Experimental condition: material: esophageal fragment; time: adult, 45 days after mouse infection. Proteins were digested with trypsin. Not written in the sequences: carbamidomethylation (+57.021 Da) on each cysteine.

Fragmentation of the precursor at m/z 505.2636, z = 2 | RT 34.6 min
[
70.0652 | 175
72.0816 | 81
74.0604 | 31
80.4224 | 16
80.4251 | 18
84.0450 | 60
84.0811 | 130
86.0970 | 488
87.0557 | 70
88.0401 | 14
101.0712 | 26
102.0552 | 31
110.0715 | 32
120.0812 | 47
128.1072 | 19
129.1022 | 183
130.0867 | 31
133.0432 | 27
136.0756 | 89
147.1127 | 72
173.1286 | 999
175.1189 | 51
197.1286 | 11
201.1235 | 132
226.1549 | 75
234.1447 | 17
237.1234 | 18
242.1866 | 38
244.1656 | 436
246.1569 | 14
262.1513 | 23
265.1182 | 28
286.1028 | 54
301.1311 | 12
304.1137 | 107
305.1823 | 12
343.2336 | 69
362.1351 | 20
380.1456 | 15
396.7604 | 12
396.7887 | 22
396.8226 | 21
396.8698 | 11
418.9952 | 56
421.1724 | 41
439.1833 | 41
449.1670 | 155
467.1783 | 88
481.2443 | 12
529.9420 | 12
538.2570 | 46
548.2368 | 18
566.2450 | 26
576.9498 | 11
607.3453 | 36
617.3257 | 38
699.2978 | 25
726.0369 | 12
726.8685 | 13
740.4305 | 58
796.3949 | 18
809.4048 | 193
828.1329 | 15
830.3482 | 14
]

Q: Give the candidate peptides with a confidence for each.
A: {"SLSDTYVPK": 0.99}

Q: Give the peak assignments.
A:
a2: 173.1286
imm L/I: 86.0970
y2: 244.1656
y7: 809.4048
y1-H2O: 129.1022
imm P: 70.0652
b2: 201.1235
imm K-NH3: 84.0811
int. SDT: 304.1137
imm Y: 136.0756
int. SDTY: 467.1783
imm V: 72.0816
y2-H2O: 226.1549
y1: 147.1127
y3: 343.2336
int. SDT-H2O: 286.1028
y5: 607.3453
imm T: 74.0604
y1-NH3: 130.0867
int. TY: 265.1182
int. DTY-H2O: 362.1351
int. TY-CO: 237.1234
int. DTY: 380.1456
imm D: 88.0401
int. VP: 197.1286

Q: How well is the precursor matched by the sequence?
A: Taking 505.2637 as the calculated m/z, the error equals -0.1 ppm.

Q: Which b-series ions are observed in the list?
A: b2.

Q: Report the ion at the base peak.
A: m/z 173.1286: a2, the first 2 residues (SL), charge 1+, minus CO.

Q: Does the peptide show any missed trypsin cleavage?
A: Count: 0.